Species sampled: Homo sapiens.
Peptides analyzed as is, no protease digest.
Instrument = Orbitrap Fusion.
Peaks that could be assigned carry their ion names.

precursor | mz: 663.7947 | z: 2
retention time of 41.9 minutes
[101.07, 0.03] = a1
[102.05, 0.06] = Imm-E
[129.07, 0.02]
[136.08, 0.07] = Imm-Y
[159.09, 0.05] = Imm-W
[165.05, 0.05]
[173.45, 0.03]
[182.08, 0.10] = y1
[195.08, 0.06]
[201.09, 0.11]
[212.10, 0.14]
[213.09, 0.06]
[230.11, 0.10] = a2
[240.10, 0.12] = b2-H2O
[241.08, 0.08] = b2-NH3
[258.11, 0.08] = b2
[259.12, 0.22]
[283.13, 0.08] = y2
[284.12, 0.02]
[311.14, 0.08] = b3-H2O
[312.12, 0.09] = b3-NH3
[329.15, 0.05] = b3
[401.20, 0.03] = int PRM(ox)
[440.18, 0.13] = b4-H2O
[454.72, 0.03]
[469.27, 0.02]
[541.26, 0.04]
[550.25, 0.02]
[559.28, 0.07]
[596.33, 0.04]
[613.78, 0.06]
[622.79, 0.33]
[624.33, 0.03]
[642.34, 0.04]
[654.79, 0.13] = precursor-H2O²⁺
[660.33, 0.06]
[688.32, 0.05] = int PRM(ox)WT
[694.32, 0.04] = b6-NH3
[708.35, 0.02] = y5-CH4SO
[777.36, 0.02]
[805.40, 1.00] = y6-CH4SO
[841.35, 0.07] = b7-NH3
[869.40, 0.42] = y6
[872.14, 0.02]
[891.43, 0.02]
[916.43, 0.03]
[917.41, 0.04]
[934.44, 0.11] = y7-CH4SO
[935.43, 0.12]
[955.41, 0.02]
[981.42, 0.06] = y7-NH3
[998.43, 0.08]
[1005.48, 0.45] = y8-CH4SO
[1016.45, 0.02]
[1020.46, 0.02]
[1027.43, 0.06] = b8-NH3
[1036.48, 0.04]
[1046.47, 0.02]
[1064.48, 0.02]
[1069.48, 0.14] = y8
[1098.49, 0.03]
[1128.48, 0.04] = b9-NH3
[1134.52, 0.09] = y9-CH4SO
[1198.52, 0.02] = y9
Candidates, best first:
1. QEAEPRM(ox)WTY - 99%
Calculated mass: 1325.5710 Da
Mass error: +2.9 ppm
Matched intensity: 66%
Bonds covered: 6 of 9
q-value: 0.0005
Source protein: Zinc finger protein 609 (ZNF609, O15014)
Location: 1134-1143
Organism: Homo sapiens
Stretches of unproven order: P5-W8